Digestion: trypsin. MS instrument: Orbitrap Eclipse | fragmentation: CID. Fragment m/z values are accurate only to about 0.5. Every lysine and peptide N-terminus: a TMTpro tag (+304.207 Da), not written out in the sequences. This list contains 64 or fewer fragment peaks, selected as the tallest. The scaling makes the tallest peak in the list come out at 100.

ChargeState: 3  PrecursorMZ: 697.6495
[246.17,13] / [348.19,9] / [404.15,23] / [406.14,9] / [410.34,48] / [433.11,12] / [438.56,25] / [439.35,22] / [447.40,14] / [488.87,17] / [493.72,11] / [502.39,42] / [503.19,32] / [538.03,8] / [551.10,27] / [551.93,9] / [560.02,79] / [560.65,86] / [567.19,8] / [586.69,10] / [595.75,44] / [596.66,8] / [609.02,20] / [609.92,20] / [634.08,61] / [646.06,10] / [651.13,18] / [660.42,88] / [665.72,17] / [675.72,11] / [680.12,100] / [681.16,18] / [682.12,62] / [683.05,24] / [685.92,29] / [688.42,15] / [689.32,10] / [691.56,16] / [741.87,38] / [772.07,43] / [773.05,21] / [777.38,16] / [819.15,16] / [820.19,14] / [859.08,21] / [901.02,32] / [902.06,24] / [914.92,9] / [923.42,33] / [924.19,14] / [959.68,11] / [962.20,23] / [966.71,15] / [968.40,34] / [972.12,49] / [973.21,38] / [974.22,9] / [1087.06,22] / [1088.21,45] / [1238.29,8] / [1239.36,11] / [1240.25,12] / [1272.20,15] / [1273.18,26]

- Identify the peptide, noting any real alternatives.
  YVDHGQDAEYAM[Dioxidation]EAR
Match confidence: probable
Alternatives: nothing close

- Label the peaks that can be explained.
  660.42 is b9++, 560.65 is b7++, 682.12 is b3, 972.12 is y8, 410.34 is b4++, 595.75 is b8++, 772.07 is y6, 502.39 is b6++, 741.87 is b10++, 973.21 is y8 isotope, 923.42 is b13++, 901.02 is y7, 551.10 is b7-H2O++, 438.56 is b5++, 683.05 is b3 isotope, 902.06 is y7 isotope, 1087.06 is y9, 773.05 is y6 isotope, 609.02 is y5, 651.13 is b9-H2O++, 819.15 is b4, 691.56 is prec-H2O+++, 777.38 is b11++, 1272.20 is y11, 246.17 is y2, 586.69 is b8-H2O++, 567.19 is b2, 538.03 is y4

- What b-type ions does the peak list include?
  b2, b3, b4, b5, b6, b7, b8, b9, b10, b11 and b13.